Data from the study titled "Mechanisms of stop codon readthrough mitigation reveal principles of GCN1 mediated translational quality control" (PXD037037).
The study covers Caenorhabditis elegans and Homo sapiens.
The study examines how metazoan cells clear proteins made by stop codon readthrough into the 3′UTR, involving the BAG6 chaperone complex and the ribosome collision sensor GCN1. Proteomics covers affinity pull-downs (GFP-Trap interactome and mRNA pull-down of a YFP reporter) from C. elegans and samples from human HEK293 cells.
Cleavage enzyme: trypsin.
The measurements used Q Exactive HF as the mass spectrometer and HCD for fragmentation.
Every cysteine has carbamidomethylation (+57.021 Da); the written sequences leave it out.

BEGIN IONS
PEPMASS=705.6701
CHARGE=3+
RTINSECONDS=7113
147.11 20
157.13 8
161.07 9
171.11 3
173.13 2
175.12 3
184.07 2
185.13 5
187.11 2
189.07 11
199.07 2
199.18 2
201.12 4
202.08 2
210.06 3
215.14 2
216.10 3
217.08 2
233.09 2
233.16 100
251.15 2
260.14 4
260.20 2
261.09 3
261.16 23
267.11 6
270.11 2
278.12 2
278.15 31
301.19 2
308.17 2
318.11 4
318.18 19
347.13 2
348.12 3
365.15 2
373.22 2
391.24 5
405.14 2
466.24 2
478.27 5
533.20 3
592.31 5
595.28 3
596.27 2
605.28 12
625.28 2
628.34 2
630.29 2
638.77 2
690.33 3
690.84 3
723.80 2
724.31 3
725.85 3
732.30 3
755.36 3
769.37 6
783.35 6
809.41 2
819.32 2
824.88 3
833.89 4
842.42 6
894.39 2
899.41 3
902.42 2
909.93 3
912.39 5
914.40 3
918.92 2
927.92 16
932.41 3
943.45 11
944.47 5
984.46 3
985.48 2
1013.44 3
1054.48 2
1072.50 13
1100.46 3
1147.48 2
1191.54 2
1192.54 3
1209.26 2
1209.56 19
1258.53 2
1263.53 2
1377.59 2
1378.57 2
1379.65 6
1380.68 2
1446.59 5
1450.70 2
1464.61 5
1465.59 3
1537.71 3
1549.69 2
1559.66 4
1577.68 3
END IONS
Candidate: FLGMESAGIHETSYNSIMK (0.99)
Formula: C92H143N23O30S2 | Theoretical neutral mass: 2113.9813 Da | Error: +3.4 ppm | Bond coverage: 16 of 18 | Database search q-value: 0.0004 | Measured neutral mass: 2113.988 Da | Termini: one end was not made by the enzyme | Residues the ladder does not order: G8-I9, S13-Y14
What each peak is: [(147.11, "y1"), (161.07, "int. GM-28"), (171.11, "int. LG"), (173.13, "int. SI-28"), (184.07, "int. NS-18"), (189.07, "int. GM"), (199.07, "int. ES-18"), (201.12, "int. SI"), (202.08, "int. NS"), (216.10, "int. SAG"), (217.08, "int. ES"), (233.09, "int. ME-28"), (233.16, "a2"), (251.15, "int. IH"), (260.14, "y2-18"), (261.09, "int. ME"), (261.16, "b2"), (267.11, "int. HE"), (278.15, "y2"), (308.17, "int. GIH"), (318.11, "int. GME"), (318.18, "b3"), (347.13, "int. SYN-18"), (348.12, "int. MES"), (365.15, "int. SYN"), (373.22, "y3-18"), (391.24, "y3"), (405.14, "int. GMES"), (478.27, "y4"), (592.31, "y5"), (596.27, "y10-18^2"), (605.28, "y10^2"), (690.33, "y12^2"), (725.85, "y13^2"), (769.37, "y14^2"), (824.88, "y15-18^2"), (833.89, "y15^2"), (842.42, "y7"), (899.41, "y16^2"), (918.92, "y17-18^2"), (927.92, "y17^2"), (943.45, "y8"), (984.46, "y18^2"), (1054.48, "y9-18"), (1072.50, "y9"), (1191.54, "y10-18"), (1192.54, "y10-17"), (1209.56, "y10"), (1379.65, "y12"), (1450.70, "y13"), (1537.71, "y14")]